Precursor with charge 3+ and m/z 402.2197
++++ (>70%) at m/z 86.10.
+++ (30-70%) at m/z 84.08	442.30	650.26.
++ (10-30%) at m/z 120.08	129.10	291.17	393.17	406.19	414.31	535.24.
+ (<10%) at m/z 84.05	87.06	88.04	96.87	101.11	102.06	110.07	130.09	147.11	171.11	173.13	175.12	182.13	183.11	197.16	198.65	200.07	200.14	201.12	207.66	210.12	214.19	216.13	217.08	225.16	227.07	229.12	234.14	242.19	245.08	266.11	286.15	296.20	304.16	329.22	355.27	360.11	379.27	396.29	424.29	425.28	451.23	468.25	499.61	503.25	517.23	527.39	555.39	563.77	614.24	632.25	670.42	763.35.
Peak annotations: {"E-H2O immonium": 84.05, "K-NH3 immonium": 84.08, "L/I immonium": 86.10, "D immonium": 88.04, "a1": 101.11, "E immonium": 102.06, "y1-H2O": 129.10, "y1-NH3": 130.09, "y1": 147.11, "internal-LS-CO": 173.13, "internal-LS-H2O": 183.11, "internal-LS": 201.12, "a2": 214.19, "y2-H2O": 216.13, "internal-DE-CO": 217.08, "b2-NH3": 225.16, "internal-DE-H2O": 227.07, "internal-ID": 229.12, "y2": 234.14, "b2": 242.19, "internal-DE": 245.08, "y3": 291.17, "b3": 329.22, "internal-DED": 360.11, "y4": 406.19, "a4": 414.31, "b4-H2O": 424.29, "b4-NH3": 425.28, "b4": 442.30, "y5-H2O": 517.23, "a5": 527.39, "y5": 535.24, "b5": 555.39, "y6-H2O": 632.25, "y6": 650.26, "b6": 670.42, "y7": 763.35}
Putative peptide: KLSIIDEDGSK [99%]
Modifications: none | Elemental formula: C51H89N13O20 | Calculated monoisotopic mass: 1203.6347 Da | Precursor error: +2.1 ppm | Backbone bonds with an ion: 9 of 10 | Precursor neutral mass: 1203.637 Da | Residues the ladder does not order: K1-L2

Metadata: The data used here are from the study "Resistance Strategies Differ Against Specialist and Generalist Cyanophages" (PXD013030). Sample details: organism: Synechococcus; treatment: cyanophage infection. The proteins were cleaved with trypsin. The instrument was Q Exactive, and the fragmentation method was HCD.